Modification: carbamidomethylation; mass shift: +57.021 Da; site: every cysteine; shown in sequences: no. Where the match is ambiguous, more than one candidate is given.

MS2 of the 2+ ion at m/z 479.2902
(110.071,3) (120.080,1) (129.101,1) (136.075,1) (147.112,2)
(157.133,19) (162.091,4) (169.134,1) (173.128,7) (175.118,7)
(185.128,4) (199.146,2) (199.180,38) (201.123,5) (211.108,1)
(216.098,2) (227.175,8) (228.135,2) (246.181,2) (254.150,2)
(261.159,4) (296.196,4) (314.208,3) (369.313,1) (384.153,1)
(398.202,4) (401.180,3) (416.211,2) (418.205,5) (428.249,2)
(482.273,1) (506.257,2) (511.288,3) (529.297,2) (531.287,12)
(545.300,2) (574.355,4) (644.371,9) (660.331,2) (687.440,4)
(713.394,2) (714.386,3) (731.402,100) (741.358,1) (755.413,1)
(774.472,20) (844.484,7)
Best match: LISILGDAR - 0.99
PTMs: none
Share of listed intensity explained: 66%
Neutral mass: 956.566 Da
Residues the ladder does not order: G6-A8
Peak labels:
mz,ion
173.13,internal-IS-CO
175.12,y1
199.18,a2
201.12,internal-IS
227.18,b2
296.20,b3-H2O
314.21,b3
401.18,y4-NH3
418.21,y4
531.29,y5
644.37,y6
713.39,y7-H2O
731.40,y7
844.48,y8

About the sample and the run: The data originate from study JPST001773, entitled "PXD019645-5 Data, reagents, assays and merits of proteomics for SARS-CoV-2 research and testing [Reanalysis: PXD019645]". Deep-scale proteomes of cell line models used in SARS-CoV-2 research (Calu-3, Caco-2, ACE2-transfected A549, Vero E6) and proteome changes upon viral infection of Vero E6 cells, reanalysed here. Proteins were cut into peptides with trypsin. Instrument used: Orbitrap Fusion Lumos.